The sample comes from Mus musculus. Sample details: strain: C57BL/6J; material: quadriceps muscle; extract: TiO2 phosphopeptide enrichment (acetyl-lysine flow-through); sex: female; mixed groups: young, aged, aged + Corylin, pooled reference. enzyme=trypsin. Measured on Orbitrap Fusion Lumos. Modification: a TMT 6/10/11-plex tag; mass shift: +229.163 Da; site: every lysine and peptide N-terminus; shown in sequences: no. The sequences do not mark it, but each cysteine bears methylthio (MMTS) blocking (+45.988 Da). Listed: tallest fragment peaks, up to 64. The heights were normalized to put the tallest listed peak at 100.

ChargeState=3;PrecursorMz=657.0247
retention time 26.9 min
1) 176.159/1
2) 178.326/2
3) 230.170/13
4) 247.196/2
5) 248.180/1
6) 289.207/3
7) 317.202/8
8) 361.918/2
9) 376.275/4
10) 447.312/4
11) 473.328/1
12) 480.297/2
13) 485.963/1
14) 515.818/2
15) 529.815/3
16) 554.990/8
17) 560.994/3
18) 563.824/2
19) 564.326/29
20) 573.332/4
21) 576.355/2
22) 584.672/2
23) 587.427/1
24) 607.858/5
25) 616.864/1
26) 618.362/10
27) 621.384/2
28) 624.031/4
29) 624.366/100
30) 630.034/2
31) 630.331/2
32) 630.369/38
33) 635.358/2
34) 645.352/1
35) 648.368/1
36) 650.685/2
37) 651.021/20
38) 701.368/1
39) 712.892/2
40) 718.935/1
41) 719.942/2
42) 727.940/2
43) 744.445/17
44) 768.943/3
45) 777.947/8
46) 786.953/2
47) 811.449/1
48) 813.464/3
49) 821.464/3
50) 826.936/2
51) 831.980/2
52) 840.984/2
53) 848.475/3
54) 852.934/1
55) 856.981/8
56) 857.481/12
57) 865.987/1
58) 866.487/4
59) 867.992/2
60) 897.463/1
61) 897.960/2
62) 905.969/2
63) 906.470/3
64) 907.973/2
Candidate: SPSEAKS[Phospho]PAEAK - near certain, 99%
Elemental formula: C74[13C]12H145N17[15N]3O29P | Monoisotopic mass: 1968.0538 Da | Error: -0.8 ppm | Matched intensity: 68% | Bond coverage: 8 of 11 | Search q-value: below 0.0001 | Source protein: Neurofilament heavy polypeptide (Nefh, P19246) | Neutral mass: 1968.052 Da | Order not fixed by the main ion series: P2-E4, P8-A9
Labelled peaks:
624.366 precursor-H3PO4+++
630.369 y4-NH3
564.326 b7-H3PO4++
651.021 precursor-H2O+++
744.445 y5
230.170 cleaved tag
777.947 y11-H3PO4++
317.202 b1
447.312 y2
376.275 y1
529.815 b6++
289.207 a1
813.464 y6-H3PO4
576.355 y3
712.892 b10-H3PO4++
630.331 b4
826.936 y11++
621.384 y8-H3PO4++
648.368 b9-H3PO4++
701.368 b5